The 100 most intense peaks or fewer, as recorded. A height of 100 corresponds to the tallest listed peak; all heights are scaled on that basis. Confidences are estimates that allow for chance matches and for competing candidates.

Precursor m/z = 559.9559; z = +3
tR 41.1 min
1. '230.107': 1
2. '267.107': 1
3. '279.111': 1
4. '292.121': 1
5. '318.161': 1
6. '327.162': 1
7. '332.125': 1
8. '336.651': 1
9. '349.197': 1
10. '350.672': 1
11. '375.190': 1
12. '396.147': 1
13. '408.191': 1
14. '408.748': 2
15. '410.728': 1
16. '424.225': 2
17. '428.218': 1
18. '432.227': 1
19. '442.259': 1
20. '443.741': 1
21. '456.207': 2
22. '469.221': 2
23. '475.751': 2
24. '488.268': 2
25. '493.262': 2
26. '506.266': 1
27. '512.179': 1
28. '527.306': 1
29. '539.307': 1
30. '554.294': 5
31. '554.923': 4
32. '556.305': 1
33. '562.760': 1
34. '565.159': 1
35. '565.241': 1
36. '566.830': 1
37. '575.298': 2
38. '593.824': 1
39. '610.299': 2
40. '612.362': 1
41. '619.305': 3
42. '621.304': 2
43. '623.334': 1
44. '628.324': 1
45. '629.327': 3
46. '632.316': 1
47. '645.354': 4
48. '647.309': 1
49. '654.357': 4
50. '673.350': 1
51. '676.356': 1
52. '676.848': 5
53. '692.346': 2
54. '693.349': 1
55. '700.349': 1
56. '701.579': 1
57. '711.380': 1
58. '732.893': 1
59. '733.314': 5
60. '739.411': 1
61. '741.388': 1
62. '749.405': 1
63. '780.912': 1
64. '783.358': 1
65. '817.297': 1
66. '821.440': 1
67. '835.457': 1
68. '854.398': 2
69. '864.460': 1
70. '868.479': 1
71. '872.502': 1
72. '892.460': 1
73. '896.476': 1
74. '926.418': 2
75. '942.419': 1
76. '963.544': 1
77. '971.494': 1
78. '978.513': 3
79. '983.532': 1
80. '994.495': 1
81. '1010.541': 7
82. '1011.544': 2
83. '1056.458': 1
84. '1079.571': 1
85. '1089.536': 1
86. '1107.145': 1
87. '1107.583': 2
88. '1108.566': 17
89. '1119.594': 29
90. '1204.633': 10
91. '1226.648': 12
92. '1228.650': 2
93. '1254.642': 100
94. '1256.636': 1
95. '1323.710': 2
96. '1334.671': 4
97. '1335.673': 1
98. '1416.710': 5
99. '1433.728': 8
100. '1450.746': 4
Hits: none found

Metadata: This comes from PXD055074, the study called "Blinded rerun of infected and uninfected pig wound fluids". The sample analysed here came from Sus scrofa domesticus. Recorded for this sample: material: wound fluid from dressing; time: 24 hours post infection (day 1); extract: endogenous peptides (30 kDa filtrate). The proteins were cleaved with trypsin. Instrument | timsTOF HT.